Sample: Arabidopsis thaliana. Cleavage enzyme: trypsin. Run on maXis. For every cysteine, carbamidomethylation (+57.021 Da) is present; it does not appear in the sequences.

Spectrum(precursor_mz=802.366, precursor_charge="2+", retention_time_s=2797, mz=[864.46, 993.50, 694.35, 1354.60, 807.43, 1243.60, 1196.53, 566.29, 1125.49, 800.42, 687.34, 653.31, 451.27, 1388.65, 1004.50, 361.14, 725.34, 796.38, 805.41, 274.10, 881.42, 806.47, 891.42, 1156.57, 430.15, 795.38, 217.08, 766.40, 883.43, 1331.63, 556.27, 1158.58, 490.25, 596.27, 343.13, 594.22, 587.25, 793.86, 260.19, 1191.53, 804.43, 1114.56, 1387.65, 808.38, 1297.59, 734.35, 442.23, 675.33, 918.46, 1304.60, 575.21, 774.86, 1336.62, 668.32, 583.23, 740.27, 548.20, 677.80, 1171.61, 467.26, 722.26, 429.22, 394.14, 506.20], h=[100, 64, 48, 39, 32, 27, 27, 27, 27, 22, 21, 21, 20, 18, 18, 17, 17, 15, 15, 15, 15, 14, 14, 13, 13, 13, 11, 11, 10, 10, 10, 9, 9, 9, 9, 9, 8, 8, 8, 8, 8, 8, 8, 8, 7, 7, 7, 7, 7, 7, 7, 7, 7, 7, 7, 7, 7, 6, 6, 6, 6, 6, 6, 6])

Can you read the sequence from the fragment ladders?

Neutral precursor mass: 1602.717 Da, from m/z 802.366 at charge 2+.

Here is the y series, read from the C-terminus and starting from water plus a proton (19.018):
y(n) 451.27: +432.25 = a gap of unknown composition
y(n) 566.29: +115.02 = D
y(n) 694.35: +128.06 = Q
y(n) 807.43: +113.08 = L/I
y(n) 864.46: +57.03 = G
y(n) 993.50: +129.04 = E
y(n) 1156.57: +163.07 = Y
y(n) 1243.60: +87.03 = S
y(n) 1387.65: +144.05 = a gap that may be G + S (this step gives no order)
From the last y ion up to MH+: 216.07 = a gap that may be D + T, or E + S (this step gives no order)

b series, N-terminal residue first, counted from a proton (1.007):
b2 217.08: +216.07 = a gap that may be D + T, or E + S (this step gives no order)
b3 274.10: +57.02 = G
b4 361.14: +87.04 = S
b(n) 740.27: +379.13 = a gap of unknown composition

Together the steps give <216.07>GSSYEGLQD<432.25>, with each open stretch written as its mass. Mass does not tell L from I, so L stands for either.

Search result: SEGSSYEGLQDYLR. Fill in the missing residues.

216.07 Da is SE, whose residues add up to 216.075.
432.25 Da is YLR, whose residues add up to 432.249.
Its calculated mass is 1602.716 Da, and the precursor gives 1602.717.

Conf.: 0.99
Peaks accounted for:
ion	m/z
y3	451.27
y4	566.29
y5	694.35
y6	807.43
y7	864.46
y8	993.50
y9	1156.57
y10	1243.60
y12	1387.65
b2	217.08
b3	274.10
b4	361.14
b7	740.27
b4-18	343.13
b5-18	430.15
b7-18	722.26
precursor-17(2+)	793.86